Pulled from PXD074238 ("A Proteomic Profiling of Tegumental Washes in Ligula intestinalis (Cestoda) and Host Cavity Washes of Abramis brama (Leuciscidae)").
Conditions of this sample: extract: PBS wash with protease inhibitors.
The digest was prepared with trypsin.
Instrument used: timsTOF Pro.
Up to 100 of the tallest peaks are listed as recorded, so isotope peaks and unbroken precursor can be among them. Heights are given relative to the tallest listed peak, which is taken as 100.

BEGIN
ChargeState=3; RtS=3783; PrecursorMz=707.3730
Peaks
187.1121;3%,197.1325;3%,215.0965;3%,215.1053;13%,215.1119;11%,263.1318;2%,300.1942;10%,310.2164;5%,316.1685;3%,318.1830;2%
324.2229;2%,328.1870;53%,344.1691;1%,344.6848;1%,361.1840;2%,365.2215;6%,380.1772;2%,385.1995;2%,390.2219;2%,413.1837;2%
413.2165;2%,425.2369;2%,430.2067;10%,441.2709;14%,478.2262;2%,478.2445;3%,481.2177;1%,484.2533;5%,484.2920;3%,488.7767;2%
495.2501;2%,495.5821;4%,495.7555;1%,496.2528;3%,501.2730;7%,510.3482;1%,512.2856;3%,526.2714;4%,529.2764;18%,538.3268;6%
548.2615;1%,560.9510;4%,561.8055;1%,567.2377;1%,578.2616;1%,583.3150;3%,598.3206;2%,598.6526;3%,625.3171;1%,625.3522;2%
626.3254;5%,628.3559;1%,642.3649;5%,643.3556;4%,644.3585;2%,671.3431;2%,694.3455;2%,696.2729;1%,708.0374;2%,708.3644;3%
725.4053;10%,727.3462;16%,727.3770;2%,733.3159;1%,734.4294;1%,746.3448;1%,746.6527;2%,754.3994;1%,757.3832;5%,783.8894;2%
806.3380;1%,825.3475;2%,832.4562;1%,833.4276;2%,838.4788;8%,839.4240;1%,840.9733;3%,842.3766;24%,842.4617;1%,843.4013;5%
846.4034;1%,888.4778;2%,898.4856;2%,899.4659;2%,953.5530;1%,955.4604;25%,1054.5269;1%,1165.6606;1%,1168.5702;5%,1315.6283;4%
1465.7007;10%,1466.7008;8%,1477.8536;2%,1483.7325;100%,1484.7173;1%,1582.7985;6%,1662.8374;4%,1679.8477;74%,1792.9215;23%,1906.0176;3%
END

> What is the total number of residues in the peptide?
The peptide has 21 residues.

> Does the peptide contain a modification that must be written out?
Yes. Mods: deamidation on N13.

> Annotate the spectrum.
[(1483.7325, "y15+"), (1679.8477, "y17+"), (328.1870, "b3+"), (955.4604, "y10+"), (842.3766, "y9+"), (1792.9215, "y18+"), (529.2764, "int PAFNV"), (727.3462, "y8+"), (441.2709, "b4+"), (215.1053, "b2+"), (1465.7007, "y15-H2O+"), (430.2067, "int PAFN"), (300.1942, "a3+"), (1466.7008, "y15-H2O+ iso1"), (1582.7985, "y16+"), (538.3268, "b5+"), (642.3649, "int PAFNVI"), (1168.5702, "y12+"), (626.3254, "int PVPAFN"), (1662.8374, "y17-NH3+"), (1315.6283, "y13+"), (526.2714, "y5+"), (1906.0176, "y19+"), (512.2856, "int PVPAF"), (598.6526, "y18+++ iso1"), (825.3475, "y9-NH3+"), (413.1837, "y9-NH3++"), (598.3206, "y18+++"), (478.2262, "y10++"), (361.1840, "int FNV"), (1165.6606, "b11+"), (1054.5269, "y11+")]

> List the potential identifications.
DVILPVPAFNVIN[Deamidated]GGSHAGNK
Confidence in the match: 99%